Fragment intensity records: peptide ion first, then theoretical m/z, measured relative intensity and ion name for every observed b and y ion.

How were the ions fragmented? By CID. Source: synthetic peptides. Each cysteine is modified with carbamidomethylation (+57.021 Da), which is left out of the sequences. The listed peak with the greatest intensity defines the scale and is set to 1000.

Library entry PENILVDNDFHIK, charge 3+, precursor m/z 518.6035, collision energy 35
[
1157.547; I=20 = b10
1100.573; I=40 = y9
1010.479; I=60 = b9
987.489; I=270 = y8
888.421; I=790 = y7
781.409; I=200 = b7
773.394; I=340 = y6
728.875; I=250 = y12 2+
704.349; I=250 = b12 2+
666.382; I=280 = b6
664.354; I=500 = y11 2+
659.351; I=230 = y5
647.807; I=500 = b11 2+
607.332; I=80 = y10 2+
567.314; I=1000 = b5
550.790; I=370 = y9 2+
544.324; I=250 = y4
494.248; I=420 = y8 2+
454.230; I=740 = b4
444.714; I=620 = y7 2+
397.256; I=110 = y3
387.201; I=470 = y6 2+
341.146; I=210 = b3
330.179; I=50 = y5 2+
272.666; I=60 = y4 2+
260.197; I=120 = y2
227.103; I=110 = b2
199.132; I=80 = y3 2+
147.113; I=10 = y1
]

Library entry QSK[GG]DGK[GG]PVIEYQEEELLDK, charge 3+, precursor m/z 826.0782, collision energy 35
[
1604.805; I=60 = y13
1507.753; I=20 = y12
1473.733; I=190 = b11
1408.684; I=180 = y11
1310.670; I=20 = b10
1295.600; I=400 = y10
1181.627; I=40 = b9
1174.584; I=70 = y18 2+
1166.558; I=540 = y9
1165.561; I=180 = b18 2+
1131.068; I=70 = y17 2+
1108.047; I=50 = b17 2+
1068.543; I=40 = b8
1051.505; I=200 = b16 2+
1010.000; I=110 = y16 2+
1003.494; I=310 = y8
994.963; I=50 = b15 2+
969.475; I=160 = b7
952.486; I=250 = y15 2+
930.442; I=40 = b14 2+
923.975; I=100 = y14 2+
875.436; I=370 = y7
872.422; I=70 = b6
865.921; I=70 = b13 2+
802.906; I=1000 = y13 2+
801.400; I=180 = b12 2+
754.380; I=80 = y12 2+
746.393; I=310 = y6
737.370; I=490 = b11 2+
704.846; I=140 = y11 2+
655.839; I=60 = b10 2+
648.304; I=100 = y10 2+
630.284; I=70 = b5
617.350; I=140 = y5
591.317; I=100 = b9 2+
583.782; I=220 = y9 2+
573.263; I=60 = b4
534.775; I=30 = b8 2+
502.251; I=40 = y8 2+
488.308; I=130 = y4
485.241; I=100 = b7 2+
458.236; I=50 = b3
436.715; I=20 = b6 2+
375.224; I=120 = y3
373.700; I=30 = y6 2+
315.646; I=10 = b5 2+
262.140; I=100 = y2
244.658; I=20 = y4 2+
]

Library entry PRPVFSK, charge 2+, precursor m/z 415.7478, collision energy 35
[
733.436; I=21 = y6
684.383; I=589 = b6
597.351; I=1000 = b5
577.334; I=579 = y5
480.282; I=21 = y4
450.282; I=379 = b4
381.213; I=242 = y3
367.221; I=63 = y6 2+
351.214; I=32 = b3
342.695; I=179 = b6 2+
299.179; I=32 = b5 2+
254.161; I=642 = b2
234.145; I=358 = y2
225.645; I=11 = b4 2+
147.113; I=263 = y1
]

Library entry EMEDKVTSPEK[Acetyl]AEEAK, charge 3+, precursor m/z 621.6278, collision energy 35
[
1030.505; I=50 = y9
943.473; I=100 = y8
920.403; I=30 = b8
867.417; I=20 = y15 2+
858.885; I=10 = b15 2+
846.420; I=30 = y7
833.371; I=10 = b7
823.367; I=10 = b14 2+
801.896; I=180 = y14 2+
737.375; I=70 = y13 2+
717.378; I=90 = y6
679.862; I=30 = y12 2+
658.806; I=10 = b11 2+
615.814; I=10 = y11 2+
573.753; I=20 = b10 2+
566.280; I=50 = y10 2+
547.272; I=160 = y5
515.756; I=350 = y9 2+
476.235; I=80 = y4
472.240; I=1000 = y8 2+
417.189; I=10 = b7 2+
359.193; I=30 = y6 2+
347.193; I=30 = y3
218.150; I=30 = y2
]

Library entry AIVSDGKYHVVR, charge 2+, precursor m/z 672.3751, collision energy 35
[
1169.631; I=190 = b11
1159.622; I=130 = y10
1070.563; I=40 = b10
1060.553; I=340 = y9
973.521; I=180 = y8
971.495; I=50 = b9
858.494; I=510 = y7
834.436; I=90 = b8
801.473; I=70 = y6
636.857; I=190 = y11 2+
585.319; I=60 = b11 2+
580.315; I=1000 = y10 2+
543.277; I=30 = b6
535.785; I=20 = b10 2+
530.780; I=340 = y9 2+
510.315; I=260 = y4
487.264; I=70 = y8 2+
486.256; I=70 = b5
429.751; I=150 = y7 2+
401.240; I=20 = y6 2+
373.256; I=70 = y3
371.229; I=60 = b4
284.197; I=80 = b3
274.187; I=40 = y2
]

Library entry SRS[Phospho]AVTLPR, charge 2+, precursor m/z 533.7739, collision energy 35
[
892.429; I=10 = b8
823.407; I=40 = y7
795.376; I=410 = b7
682.292; I=20 = b6
656.409; I=90 = y6
585.372; I=50 = y5
581.244; I=70 = b5
490.258; I=60 = y8 2+
486.303; I=120 = y4
482.176; I=20 = b4
446.718; I=60 = b8 2+
412.207; I=50 = y7 2+
411.139; I=60 = b3
398.192; I=10 = b7 2+
385.256; I=60 = y3
341.650; I=30 = b6 2+
272.172; I=1000 = y2
244.140; I=60 = b2
175.119; I=90 = y1
]

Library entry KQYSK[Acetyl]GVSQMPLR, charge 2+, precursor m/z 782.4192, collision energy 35
[
1435.736; I=210 = y12
1389.719; I=190 = b12
1307.678; I=910 = y11
1179.583; I=300 = b10
1144.614; I=650 = y10
1057.582; I=290 = y9
1048.542; I=90 = b9
920.484; I=60 = b8
887.477; I=1000 = y8
833.452; I=260 = b7
830.455; I=180 = y7
734.383; I=60 = b6
731.387; I=970 = y6
718.372; I=940 = y12 2+
695.363; I=80 = b12 2+
677.362; I=300 = b5
654.342; I=120 = y11 2+
644.355; I=190 = y5
638.821; I=20 = b11 2+
590.295; I=30 = b10 2+
529.295; I=120 = y9 2+
524.775; I=20 = b9 2+
516.296; I=180 = y4
507.256; I=60 = b4
460.745; I=10 = b8 2+
444.242; I=20 = y8 2+
420.224; I=40 = b3
417.229; I=20 = b7 2+
415.731; I=40 = y7 2+
385.256; I=510 = y3
288.203; I=10 = y2
257.161; I=60 = b2
]

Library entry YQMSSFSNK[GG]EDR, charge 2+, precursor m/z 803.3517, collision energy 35
[
1431.584; I=90 = b11
1316.558; I=100 = b10
1314.574; I=1000 = y10
1187.515; I=120 = b9
1183.534; I=900 = y9
1096.502; I=560 = y8
1009.470; I=560 = y7
945.377; I=30 = b8
862.401; I=780 = y6
831.334; I=20 = b7
775.369; I=340 = y5
744.302; I=140 = b6
721.820; I=60 = y11 2+
716.296; I=20 = b11 2+
661.326; I=190 = y4
657.791; I=710 = y10 2+
597.234; I=50 = b5
594.261; I=30 = b9 2+
592.271; I=50 = y9 2+
548.755; I=30 = y8 2+
510.202; I=70 = b4
505.239; I=20 = y7 2+
423.170; I=170 = b3
419.188; I=110 = y3
292.129; I=540 = b2
290.146; I=100 = y2
]

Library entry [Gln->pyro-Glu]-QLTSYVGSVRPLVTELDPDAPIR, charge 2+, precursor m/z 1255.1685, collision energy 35
[
1841.964; I=1000 = b17
1726.937; I=10 = b16
1613.853; I=40 = b15
1435.779; I=50 = y13
1225.642; I=10 = y11
1126.574; I=10 = y10
1074.558; I=40 = b10
896.484; I=20 = y8
669.867; I=250 = y12 2+
668.373; I=750 = y6
456.293; I=610 = y4
385.256; I=10 = y3
]

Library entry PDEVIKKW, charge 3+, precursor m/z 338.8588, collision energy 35
[
682.377; I=26 = b6
673.440; I=39 = y5
574.371; I=78 = y4
554.282; I=52 = b5
461.287; I=299 = y3
459.258; I=1000 = y7 2+
441.198; I=312 = b4
405.740; I=312 = b7 2+
401.745; I=130 = y6 2+
342.130; I=39 = b3
333.192; I=480 = y2
287.689; I=104 = y4 2+
231.147; I=26 = y3 2+
213.087; I=195 = b2
205.097; I=104 = y1
]

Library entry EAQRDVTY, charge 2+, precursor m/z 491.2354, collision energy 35
[
852.421; I=30 = y7
800.390; I=640 = b7
781.384; I=80 = y6
699.342; I=480 = b6
653.325; I=80 = y5
600.274; I=40 = b5
485.247; I=40 = b4
426.714; I=80 = y7 2+
400.698; I=370 = b7 2+
382.197; I=120 = y3
350.175; I=10 = b6 2+
329.146; I=20 = b3
327.166; I=70 = y5 2+
283.129; I=1000 = y2
243.127; I=20 = b4 2+
201.087; I=40 = b2
182.081; I=830 = y1
]